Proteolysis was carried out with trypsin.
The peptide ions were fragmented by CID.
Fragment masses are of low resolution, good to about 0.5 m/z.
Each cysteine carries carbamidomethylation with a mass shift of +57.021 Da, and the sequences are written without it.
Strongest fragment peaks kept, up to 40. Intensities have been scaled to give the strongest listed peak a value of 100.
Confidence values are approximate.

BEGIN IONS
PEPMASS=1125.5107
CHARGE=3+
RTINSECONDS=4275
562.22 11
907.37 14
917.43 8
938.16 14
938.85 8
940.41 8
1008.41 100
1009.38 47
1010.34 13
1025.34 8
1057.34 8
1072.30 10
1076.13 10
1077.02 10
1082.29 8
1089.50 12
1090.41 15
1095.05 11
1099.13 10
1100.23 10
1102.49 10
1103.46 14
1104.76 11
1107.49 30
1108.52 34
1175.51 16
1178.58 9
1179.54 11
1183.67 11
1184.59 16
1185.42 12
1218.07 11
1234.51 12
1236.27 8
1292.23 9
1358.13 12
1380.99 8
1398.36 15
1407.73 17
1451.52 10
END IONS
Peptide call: IHYMAPNIYCCGAGTAADTEAVTDMVSSQLK
Estimated confidence: probable
Mods: only the fixed ones
Theoretical neutral mass: 3373.5087 Da
Error: +0.5 ppm
Intensity explained: 51%
Cleavages seen: 8 of 30
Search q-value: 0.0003
Stretches of unproven order: I1-I8, C10-E20, M25-V26, S27-K31
Peak annotations: 562.22 y_5, 907.37 y_8, 917.43 b_17-H2O^2+, 938.85 y_19-H2O^2+, 940.41 b_8, 1008.41 y_9, 1009.38 y_9 isotope, 1025.34 b_19-H2O^2+, 1089.50 y_10-H2O, 1099.13 b_20^2+, 1103.46 b_9, 1107.49 y_10, 1178.58 y_11, 1218.07 y_23^2+, 1234.51 b_23^2+, 1292.23 b_24^2+